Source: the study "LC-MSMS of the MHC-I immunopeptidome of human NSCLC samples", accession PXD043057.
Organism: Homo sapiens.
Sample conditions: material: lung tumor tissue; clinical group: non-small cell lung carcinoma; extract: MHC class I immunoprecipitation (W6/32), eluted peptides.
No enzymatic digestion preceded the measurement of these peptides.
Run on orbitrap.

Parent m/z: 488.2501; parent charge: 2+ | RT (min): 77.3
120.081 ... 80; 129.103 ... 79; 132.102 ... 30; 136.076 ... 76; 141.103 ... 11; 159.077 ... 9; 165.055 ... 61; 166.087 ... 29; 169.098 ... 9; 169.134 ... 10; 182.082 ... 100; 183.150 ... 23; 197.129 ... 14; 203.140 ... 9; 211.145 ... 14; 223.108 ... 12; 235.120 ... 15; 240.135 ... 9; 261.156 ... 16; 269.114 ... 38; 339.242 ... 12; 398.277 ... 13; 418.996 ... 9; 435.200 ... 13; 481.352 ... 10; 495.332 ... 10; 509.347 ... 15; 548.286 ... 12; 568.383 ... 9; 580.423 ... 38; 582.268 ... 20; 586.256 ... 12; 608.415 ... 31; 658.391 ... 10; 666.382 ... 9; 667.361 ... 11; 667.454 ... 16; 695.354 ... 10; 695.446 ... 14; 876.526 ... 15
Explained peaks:
120.08 → imm(F)
136.08 → imm(Y)
182.08 → y(1)
183.15 → a(2)
211.15 → b(2)
435.20 → int(PHEA)
548.29 → b(5)
582.27 → int(PHEAF)
667.36 → a(6)
695.35 → b(6)
Top hit: IPHEAFVY, probability 0.95
PTMs: none
Molecular formula: C48H66N10O12
Bond coverage: 4 of 7
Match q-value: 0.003
Protein match: 4'-phosphopantetheine phosphatase (PANK4, Q9NVE7)
Residues: 162-169
Residues whose order the peaks leave open: I1-P2, H3-A5